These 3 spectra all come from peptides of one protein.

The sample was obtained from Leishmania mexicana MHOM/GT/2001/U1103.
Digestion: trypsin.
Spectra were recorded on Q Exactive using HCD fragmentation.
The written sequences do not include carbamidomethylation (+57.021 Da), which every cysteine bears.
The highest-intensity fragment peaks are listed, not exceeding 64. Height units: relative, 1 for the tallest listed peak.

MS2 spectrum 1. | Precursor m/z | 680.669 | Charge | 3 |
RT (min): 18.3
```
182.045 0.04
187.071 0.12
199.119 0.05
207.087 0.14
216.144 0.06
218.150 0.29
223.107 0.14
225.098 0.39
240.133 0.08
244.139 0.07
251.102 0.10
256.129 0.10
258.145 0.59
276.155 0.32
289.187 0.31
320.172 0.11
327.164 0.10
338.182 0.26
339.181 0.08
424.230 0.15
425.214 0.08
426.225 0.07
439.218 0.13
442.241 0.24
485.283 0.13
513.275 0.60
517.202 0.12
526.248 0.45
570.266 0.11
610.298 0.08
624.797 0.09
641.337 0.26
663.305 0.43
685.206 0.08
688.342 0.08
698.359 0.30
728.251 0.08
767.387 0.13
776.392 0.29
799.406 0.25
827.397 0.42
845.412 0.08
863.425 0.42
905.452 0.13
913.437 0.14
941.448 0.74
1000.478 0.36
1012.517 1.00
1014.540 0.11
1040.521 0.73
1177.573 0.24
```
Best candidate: RSPTAQGEGGVHSLHSYEK, confident, 99%
Interpreted peaks:
```
182.045 0.04 "none"
187.071 0.12 "GE internal"
199.119 0.05 "none"
207.087 0.14 "HS-H2O internal"
216.144 0.06 "a2"
218.150 0.29 "none"
223.107 0.14 "SY-CO internal"
225.098 0.39 "HS internal"
240.133 0.08 "none"
244.139 0.07 "b2"
251.102 0.10 "SY internal"
256.129 0.10 "none"
258.145 0.59 "y2-H2O"
276.155 0.32 "y2"
289.187 0.31 "none"
320.172 0.11 "HSL-H2O internal"
327.164 0.10 "none"
338.182 0.26 "HSL internal"
339.181 0.08 "none"
424.230 0.15 "b4-H2O"
425.214 0.08 "b4-NH3"
426.225 0.07 "none"
439.218 0.13 "y3"
442.241 0.24 "b4"
485.283 0.13 "a5"
513.275 0.60 "b5"
517.202 0.12 "HSYE internal"
526.248 0.45 "y4"
570.266 0.11 "none"
610.298 0.08 "none"
624.797 0.09 "none"
641.337 0.26 "b6"
663.305 0.43 "y5"
685.206 0.08 "none"
688.342 0.08 "none"
698.359 0.30 "b7"
728.251 0.08 "none"
767.387 0.13 "none"
776.392 0.29 "y6"
799.406 0.25 "a8"
827.397 0.42 "b8"
845.412 0.08 "y7-H2O"
863.425 0.42 "y7"
905.452 0.13 "none"
913.437 0.14 "none"
941.448 0.74 "b10"
1000.478 0.36 "y8"
1012.517 1.00 "a11"
1014.540 0.11 "none"
1040.521 0.73 "b11"
1177.573 0.24 "b12"
```

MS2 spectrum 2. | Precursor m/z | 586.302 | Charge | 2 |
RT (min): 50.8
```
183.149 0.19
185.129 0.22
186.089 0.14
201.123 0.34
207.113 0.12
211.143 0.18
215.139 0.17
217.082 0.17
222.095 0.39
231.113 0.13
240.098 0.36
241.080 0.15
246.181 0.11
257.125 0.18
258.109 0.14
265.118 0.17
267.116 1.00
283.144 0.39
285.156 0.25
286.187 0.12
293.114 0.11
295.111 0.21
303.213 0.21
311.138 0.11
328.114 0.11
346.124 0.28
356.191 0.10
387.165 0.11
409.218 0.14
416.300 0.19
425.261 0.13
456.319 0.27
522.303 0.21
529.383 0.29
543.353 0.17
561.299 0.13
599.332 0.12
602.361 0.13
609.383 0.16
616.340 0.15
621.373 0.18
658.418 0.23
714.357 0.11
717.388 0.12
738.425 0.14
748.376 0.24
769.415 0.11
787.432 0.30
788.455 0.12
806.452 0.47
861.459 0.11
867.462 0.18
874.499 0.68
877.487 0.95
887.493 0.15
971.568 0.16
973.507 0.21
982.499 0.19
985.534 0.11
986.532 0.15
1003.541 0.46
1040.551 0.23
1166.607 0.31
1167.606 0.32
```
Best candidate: MYAGQVLFSR, confident, 99%
Interpreted peaks:
```
183.149 0.19 "none"
185.129 0.22 "none"
186.089 0.14 "none"
201.123 0.34 "none"
207.113 0.12 "none"
211.143 0.18 "none"
215.139 0.17 "none"
217.082 0.17 "none"
222.095 0.39 "none"
231.113 0.13 "none"
240.098 0.36 "none"
241.080 0.15 "none"
246.181 0.11 "none"
257.125 0.18 "AGQ internal"
258.109 0.14 "none"
265.118 0.17 "none"
267.116 1.00 "a2"
283.144 0.39 "none"
285.156 0.25 "GQV internal"
286.187 0.12 "none"
293.114 0.11 "none"
295.111 0.21 "b2"
303.213 0.21 "none"
311.138 0.11 "none"
328.114 0.11 "none"
346.124 0.28 "none"
356.191 0.10 "AGQV internal"
387.165 0.11 "none"
409.218 0.14 "y3"
416.300 0.19 "none"
425.261 0.13 "none"
456.319 0.27 "none"
522.303 0.21 "y4"
529.383 0.29 "none"
543.353 0.17 "none"
561.299 0.13 "none"
599.332 0.12 "none"
602.361 0.13 "none"
609.383 0.16 "none"
616.340 0.15 "none"
621.373 0.18 "y5"
658.418 0.23 "none"
714.357 0.11 "none"
717.388 0.12 "none"
738.425 0.14 "none"
748.376 0.24 "none"
769.415 0.11 "none"
787.432 0.30 "none"
788.455 0.12 "none"
806.452 0.47 "y7"
861.459 0.11 "none"
867.462 0.18 "none"
874.499 0.68 "none"
877.487 0.95 "y8"
887.493 0.15 "none"
971.568 0.16 "none"
973.507 0.21 "none"
982.499 0.19 "none"
985.534 0.11 "none"
986.532 0.15 "none"
1003.541 0.46 "none"
1040.551 0.23 "y9"
1166.607 0.31 "none"
1167.606 0.32 "none"
```

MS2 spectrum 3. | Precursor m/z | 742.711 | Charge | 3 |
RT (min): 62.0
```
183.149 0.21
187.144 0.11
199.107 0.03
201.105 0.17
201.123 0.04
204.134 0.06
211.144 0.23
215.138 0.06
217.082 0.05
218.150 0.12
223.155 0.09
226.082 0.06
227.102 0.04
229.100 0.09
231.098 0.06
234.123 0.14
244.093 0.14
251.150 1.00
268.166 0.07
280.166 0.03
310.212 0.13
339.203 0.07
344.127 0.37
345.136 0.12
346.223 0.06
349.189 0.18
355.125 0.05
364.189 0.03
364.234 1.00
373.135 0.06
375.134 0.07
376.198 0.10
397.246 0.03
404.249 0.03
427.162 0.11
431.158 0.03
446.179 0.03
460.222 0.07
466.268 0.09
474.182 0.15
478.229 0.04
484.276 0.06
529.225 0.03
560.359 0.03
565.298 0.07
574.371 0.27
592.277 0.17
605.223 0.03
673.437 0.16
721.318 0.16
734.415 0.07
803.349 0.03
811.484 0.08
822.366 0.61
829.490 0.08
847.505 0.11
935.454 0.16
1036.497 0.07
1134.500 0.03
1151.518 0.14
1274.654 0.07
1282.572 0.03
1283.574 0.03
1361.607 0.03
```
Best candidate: LHIPIVSSPMDTITENEMAK, confident, 99%
Interpreted peaks:
```
183.149 0.21 "IP-CO internal"
187.144 0.11 "TI-CO internal"
199.107 0.03 "none"
201.105 0.17 "PM-CO internal"
201.123 0.04 "y2-NH3"
204.134 0.06 "none"
211.144 0.23 "IP internal"
215.138 0.06 "TI internal"
217.082 0.05 "DT internal"
218.150 0.12 "y2"
223.155 0.09 "a2"
226.082 0.06 "EN-H2O internal"
227.102 0.04 "none"
229.100 0.09 "PM internal"
231.098 0.06 "TE internal"
234.123 0.14 "none"
244.093 0.14 "EN internal"
251.150 1.00 "b2"
268.166 0.07 "none"
280.166 0.03 "none"
310.212 0.13 "PIV internal"
339.203 0.07 "none"
344.127 0.37 "PMD internal"
345.136 0.12 "none"
346.223 0.06 "b3-H2O"
349.189 0.18 "y3"
355.125 0.05 "ENE-H2O internal"
364.189 0.03 "none"
364.234 1.00 "b3"
373.135 0.06 "ENE internal"
375.134 0.07 "NEM internal"
376.198 0.10 "none"
397.246 0.03 "PIVS internal"
404.249 0.03 "none"
427.162 0.11 "none"
431.158 0.03 "SPMD internal"
446.179 0.03 "none"
460.222 0.07 "y4-H2O"
466.268 0.09 "none"
474.182 0.15 "TENE internal"
478.229 0.04 "y4"
484.276 0.06 "PIVSS internal"
529.225 0.03 "none"
560.359 0.03 "none"
565.298 0.07 "none"
574.371 0.27 "b5"
592.277 0.17 "y5"
605.223 0.03 "none"
673.437 0.16 "b6"
721.318 0.16 "y6"
734.415 0.07 "none"
803.349 0.03 "none"
811.484 0.08 "none"
822.366 0.61 "y7"
829.490 0.08 "b8-H2O"
847.505 0.11 "b8"
935.454 0.16 "y8"
1036.497 0.07 "y9"
1134.500 0.03 "y10-NH3"
1151.518 0.14 "y10"
1274.654 0.07 "none"
1282.572 0.03 "y11"
1283.574 0.03 "y11+i"
1361.607 0.03 "y12-H2O"
```

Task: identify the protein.
Inosine-5'-monophosphate dehydrogenase (LMXM_19_1560, E9ASA9).

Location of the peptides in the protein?
LHIPIVSSPMDTITENEMAK (59-78), MYAGQVLFSR (479-488), RSPTAQGEGGVHSLHSYEK (489-507).

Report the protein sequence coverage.
10%, that is 49 of 514 residues.